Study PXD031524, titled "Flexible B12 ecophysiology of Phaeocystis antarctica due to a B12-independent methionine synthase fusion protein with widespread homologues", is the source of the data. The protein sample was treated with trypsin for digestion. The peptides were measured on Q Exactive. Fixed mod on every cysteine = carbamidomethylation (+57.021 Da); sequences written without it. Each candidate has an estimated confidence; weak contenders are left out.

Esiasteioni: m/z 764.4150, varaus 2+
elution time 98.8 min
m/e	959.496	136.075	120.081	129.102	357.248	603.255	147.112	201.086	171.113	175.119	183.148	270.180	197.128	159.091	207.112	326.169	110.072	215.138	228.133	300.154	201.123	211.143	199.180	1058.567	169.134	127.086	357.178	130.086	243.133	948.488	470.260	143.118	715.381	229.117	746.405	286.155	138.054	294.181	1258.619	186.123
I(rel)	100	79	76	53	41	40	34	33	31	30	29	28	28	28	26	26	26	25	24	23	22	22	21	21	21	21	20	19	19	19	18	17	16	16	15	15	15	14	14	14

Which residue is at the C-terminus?
Lysine (K)

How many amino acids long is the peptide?
A total of 14 residues.

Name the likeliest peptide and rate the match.
LGVAEVPFGWDPIK (very high)

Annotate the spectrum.
* 120.081 = imm(F)
* 129.102 = y1-H2O
* 130.086 = y1-NH3
* 143.118 = a2
* 147.112 = y1
* 159.091 = imm(W)
* 171.113 = b2
* 228.133 = GVA internal
* 270.180 = b3
* 300.154 = VAE internal
* 326.169 = EVP internal
* 357.178 = GVAE internal
* 357.248 = y3
* 470.260 = b5
* 603.255 = PFGWD internal
* 715.381 = y6
* 959.496 = y8
* 1058.567 = y9

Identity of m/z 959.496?
The m/z 959.496 peak is y8, meaning the last 8 residues (PFGWDPIK), charge 1+.